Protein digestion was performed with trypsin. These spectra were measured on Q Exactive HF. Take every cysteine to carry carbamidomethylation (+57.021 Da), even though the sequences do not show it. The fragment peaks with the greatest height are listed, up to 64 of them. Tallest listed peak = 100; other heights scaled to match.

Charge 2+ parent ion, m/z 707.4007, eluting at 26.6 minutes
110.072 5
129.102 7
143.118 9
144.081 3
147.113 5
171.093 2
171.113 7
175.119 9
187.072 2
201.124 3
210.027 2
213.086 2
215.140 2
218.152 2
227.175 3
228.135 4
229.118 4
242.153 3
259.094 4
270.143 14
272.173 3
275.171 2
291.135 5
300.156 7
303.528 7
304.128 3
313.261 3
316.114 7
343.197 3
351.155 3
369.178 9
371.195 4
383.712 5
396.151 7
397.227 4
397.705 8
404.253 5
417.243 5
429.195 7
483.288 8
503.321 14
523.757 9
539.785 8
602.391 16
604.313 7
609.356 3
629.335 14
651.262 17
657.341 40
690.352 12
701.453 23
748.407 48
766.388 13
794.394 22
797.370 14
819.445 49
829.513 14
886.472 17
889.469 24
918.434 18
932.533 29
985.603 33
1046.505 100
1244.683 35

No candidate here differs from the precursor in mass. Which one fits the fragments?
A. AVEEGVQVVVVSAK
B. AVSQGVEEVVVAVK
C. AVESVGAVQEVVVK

Candidate A, AVEEGVQVVVVSAK. Count of matched b and y ions: 11 for A, 2 for B and 3 for C.

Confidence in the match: 99%
Matched peaks:
147.113	y1
218.152	y2
404.253	y4
503.321	y5
602.391	y6
701.453	y7
829.513	y8
985.603	y10
171.113	b2
300.156	b3
429.195	b4
129.102	y1-H2O
201.124	y2-NH3
794.394	b8-H2O
143.118	a2
316.114	internal EEG